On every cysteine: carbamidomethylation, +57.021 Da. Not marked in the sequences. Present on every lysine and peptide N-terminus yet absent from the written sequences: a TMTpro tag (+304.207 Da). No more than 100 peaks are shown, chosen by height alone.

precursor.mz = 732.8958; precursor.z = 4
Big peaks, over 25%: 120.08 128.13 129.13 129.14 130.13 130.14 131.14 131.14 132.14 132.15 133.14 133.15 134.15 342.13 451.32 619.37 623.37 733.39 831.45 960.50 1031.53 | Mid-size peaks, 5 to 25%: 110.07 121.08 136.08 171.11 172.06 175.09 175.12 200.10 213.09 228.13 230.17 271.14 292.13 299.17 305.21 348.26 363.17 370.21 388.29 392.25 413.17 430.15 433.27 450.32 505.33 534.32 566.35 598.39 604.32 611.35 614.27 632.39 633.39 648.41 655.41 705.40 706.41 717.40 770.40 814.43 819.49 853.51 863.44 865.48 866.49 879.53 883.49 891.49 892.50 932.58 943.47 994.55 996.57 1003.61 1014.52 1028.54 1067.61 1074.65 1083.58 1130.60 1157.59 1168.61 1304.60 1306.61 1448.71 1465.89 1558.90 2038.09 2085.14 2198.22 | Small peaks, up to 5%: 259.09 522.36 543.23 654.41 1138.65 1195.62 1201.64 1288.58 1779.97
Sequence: SINPDEAVAYGAAVQAAILM[+15.9949]GDK
Confidence: 99%
Runners-up: none
Mods: oxidation on M20
Chemical formula: C116[13C]14H212N28[15N]4O41S
Monoisotopic mass: 2927.5560 Da
Error: -0.6 ppm
Matched intensity: 68%
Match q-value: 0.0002
Neutral mass: 2927.554 Da
Residues whose order the peaks leave open: P4-D5, Y10-Q15
Explained peaks: 128.13 -> tag reporter, 129.13 -> tag reporter, 129.14 -> tag reporter, 130.13 -> tag reporter, 130.14 -> tag reporter, 131.14 -> tag reporter, 131.14 -> tag reporter, 132.14 -> tag reporter, 132.15 -> tag reporter, 133.14 -> tag reporter, 133.15 -> tag reporter, 134.15 -> tag reporter, 136.08 -> imm(Y), 171.11 -> int. AV, 200.10 -> int. QA, 213.09 -> int. PD, 228.13 -> int. IN, 271.14 -> int. QAA, 292.13 -> int. AYG, 299.17 -> int. AVQ, 305.21 -> tag ion, 342.13 -> int. PDE, 363.17 -> int. AYGA, 370.21 -> int. AAVQ, 392.25 -> b1, 413.17 -> int. PDEA, 451.32 -> y1, 505.33 -> b2, 566.35 -> y2, 619.37 -> b3, 623.37 -> y3, 706.41 -> y4-CH4SO, 770.40 -> y4, 814.43 -> b5-NH3, 819.49 -> y5-CH4SO, 831.45 -> b5, 865.48 -> y5-H2O, 883.49 -> y5, 932.58 -> y6-CH4SO, 943.47 -> b6-NH3, 960.50 -> b6, 996.57 -> y6, 1003.61 -> y7-CH4SO, 1014.52 -> b7-NH3, 1031.53 -> b7, 1067.61 -> y7, 1074.65 -> y8-CH4SO, 1130.60 -> b8, 1138.65 -> y8, 1201.64 -> b9

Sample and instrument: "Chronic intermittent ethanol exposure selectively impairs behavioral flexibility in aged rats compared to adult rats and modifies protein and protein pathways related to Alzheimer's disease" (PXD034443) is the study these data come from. Sample organism: Rattus norvegicus. Conditions of this sample: material: hippocampus; time: aged (70 weeks old at start); tmt mix: ethanol gavage and water gavage rats; fraction: 7. Proteins were digested with trypsin. Tandem mass spectra were obtained on Q Exactive HF.